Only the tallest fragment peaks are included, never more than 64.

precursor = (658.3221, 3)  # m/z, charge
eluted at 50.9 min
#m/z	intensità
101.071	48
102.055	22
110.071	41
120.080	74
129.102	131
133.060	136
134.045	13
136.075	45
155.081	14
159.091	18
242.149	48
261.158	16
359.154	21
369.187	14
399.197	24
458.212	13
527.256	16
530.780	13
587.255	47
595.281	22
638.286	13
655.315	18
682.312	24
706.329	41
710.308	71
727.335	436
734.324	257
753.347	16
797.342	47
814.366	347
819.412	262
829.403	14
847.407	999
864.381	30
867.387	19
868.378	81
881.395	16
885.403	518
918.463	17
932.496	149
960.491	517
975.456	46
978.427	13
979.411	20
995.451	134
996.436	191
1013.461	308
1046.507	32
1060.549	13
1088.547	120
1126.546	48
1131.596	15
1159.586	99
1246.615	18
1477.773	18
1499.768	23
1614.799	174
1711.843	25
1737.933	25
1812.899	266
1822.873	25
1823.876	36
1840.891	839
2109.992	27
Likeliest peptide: WRDEFLIQASPRDPEN
P(correct): 0.98
Mods: none
Chemical formula: C87H129N25O28
Calculated monoisotopic mass: 1971.9439 Da
Precursor error: +0.3 ppm
Protein: Ras-related protein Rab-7a (RAB7A, Q3T0F5)
Position in protein: 102-117
Protein's organism: Bos taurus
Neutral mass: 1971.944 Da
Residues whose order the peaks leave open: W1-D3, P11-R12
Fragment ions: {"847.407": "b6", "1840.891": "b15", "885.403": "y8", "960.491": "b7", "727.335": "y6", "814.366": "y7", "1013.461": "y9", "1812.899": "a15", "819.412": "a6", "734.324": "b5", "996.436": "y9-NH3", "1614.799": "b13", "932.496": "a7", "133.060": "y1", "995.451": "y9-H2O", "1088.547": "b8", "1159.586": "b9", "868.378": "y8-NH3", "120.080": "F immonium", "710.308": "y6-NH3", "101.071": "Q immonium", "1126.546": "y10", "242.149": "int(IQ)", "797.342": "y7-NH3", "587.255": "b4", "706.329": "a5", "1823.876": "b15-NH3", "1711.843": "b14", "1822.873": "b15-H2O", "1499.768": "b12", "102.055": "E immonium", "595.281": "int(PRDPE)", "359.154": "y3", "867.387": "y8-H2O", "159.091": "W immonium", "1246.615": "b10", "261.158": "int(FL)", "1131.596": "a9", "369.187": "int(PRD)", "829.403": "b6-H2O", "1060.549": "a8", "458.212": "b3"}

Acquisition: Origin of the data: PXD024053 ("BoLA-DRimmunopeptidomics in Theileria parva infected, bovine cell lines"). The sample analysed here came from Bos taurus. Cell lysis, BoLA-I depletion then BoLA-DR immunoaffinity capture (ILA-21), acid elution, RP-HPLC fractionation with odd/even pooling; nanoLC-MS/MS on PepMap C18, HCD top20 on Orbitrap Fusion Lumos or Q Exactive HF-X. There was no protease digestion in this experiment.